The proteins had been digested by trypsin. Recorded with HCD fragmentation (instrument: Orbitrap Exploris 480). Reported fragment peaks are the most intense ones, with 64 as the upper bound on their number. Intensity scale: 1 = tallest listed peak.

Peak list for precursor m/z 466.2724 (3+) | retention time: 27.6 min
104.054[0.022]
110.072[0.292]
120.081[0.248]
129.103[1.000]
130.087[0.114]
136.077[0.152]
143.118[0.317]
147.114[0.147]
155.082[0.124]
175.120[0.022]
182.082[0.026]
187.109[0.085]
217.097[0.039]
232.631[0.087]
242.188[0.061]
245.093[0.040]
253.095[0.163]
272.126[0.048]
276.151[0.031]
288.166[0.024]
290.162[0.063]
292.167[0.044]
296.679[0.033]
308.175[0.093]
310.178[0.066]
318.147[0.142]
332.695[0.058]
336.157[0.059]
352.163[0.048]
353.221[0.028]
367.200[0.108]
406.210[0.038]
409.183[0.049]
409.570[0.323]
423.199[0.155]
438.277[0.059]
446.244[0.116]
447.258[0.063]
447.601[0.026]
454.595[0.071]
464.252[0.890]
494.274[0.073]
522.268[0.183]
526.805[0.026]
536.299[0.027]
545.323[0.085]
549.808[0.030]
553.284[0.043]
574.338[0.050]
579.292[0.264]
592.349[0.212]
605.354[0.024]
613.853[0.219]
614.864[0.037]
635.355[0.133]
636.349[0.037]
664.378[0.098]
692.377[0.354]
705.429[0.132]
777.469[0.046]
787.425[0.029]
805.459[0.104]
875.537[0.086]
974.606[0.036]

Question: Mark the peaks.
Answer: y1 at 147.114, y2 at 310.178, y3 at 367.200, y4 at 464.252, y4 2+ at 232.631, y5 at 592.349, y5 2+ at 296.679, y6 at 705.429, y6 2+ at 353.221, y8 at 875.537, y8 2+ at 438.277, y9 at 974.606, y10 2+ at 545.323, y11 2+ at 613.853, y11 3+ at 409.570, b3 at 308.175, b4 at 423.199, b5 at 522.268, b6 at 579.292, b7 at 692.377, b8 at 805.459, y1-H2O at 129.103, y1-NH3 at 130.087, y2-H2O at 292.167, y4-H2O at 446.244, y5-NH3 2+ at 288.166, b3-H2O at 290.162, a2 at 143.118, a5 at 494.274, a7 at 664.378, a8 at 777.469, int. PG at 155.082, int. LK at 242.188, int. HD at 253.095, int. DVG at 272.126, int. PGY at 318.147, int. HDV at 352.163, int. HDVG at 409.183, imm. H at 110.072, imm. Y at 136.077

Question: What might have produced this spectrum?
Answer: GLHDVGLLKPGYK (high, 99%)